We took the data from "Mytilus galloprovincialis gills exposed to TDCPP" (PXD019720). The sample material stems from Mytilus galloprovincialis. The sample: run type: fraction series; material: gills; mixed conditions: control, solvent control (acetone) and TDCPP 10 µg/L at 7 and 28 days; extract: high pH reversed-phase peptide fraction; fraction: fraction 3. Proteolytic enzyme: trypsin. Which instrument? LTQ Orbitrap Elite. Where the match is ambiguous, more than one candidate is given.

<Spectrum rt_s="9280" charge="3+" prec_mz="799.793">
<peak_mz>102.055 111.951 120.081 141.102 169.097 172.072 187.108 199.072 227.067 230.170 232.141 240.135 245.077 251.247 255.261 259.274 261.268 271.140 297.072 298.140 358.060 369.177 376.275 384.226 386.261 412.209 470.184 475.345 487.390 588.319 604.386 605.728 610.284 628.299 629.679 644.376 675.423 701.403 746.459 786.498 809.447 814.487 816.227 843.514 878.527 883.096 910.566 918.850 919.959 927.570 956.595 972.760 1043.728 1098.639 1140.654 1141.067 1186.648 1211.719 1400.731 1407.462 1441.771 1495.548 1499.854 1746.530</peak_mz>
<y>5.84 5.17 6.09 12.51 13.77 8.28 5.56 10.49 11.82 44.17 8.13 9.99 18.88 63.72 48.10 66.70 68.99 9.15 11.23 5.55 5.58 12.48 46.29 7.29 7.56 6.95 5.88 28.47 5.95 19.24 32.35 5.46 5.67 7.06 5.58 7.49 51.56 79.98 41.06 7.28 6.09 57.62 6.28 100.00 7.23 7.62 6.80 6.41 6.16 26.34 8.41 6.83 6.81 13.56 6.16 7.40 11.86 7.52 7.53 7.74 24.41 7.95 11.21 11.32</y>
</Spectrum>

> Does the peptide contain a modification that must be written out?
Yes, it carries a TMT 6/10/11-plex tag on K9 and a TMT 6/10/11-plex tag on K18.

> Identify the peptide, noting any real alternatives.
{"EDVGNLILK(+229.16)DDLPAAEVK(+229.16)": 0.99}

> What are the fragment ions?
102.055 a1, 227.067 b2-18, 230.170 tag ion, 240.135 internal PAA, 245.077 b2, 271.140 internal VGN, 369.177 internal PAAE, 376.275 y1, 384.226 internal VGNL, 475.345 y2, 588.319 internal K(+229.16)DD, 604.386 y3, 610.284 b6-18, 628.299 b6, 675.423 y4, 701.403 internal LK(+229.16)DD, 746.459 y5, 843.514 y6, 956.595 y7, 1186.648 y9, 1211.719 b9, 1441.771 b11

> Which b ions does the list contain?
b2, b6, b9 and b11.

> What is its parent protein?
Fibrillin 1 (MGAL_10B012174, A0A8B6BVV5), residues 118 to 135 (other genes whose proteins hold it: 1).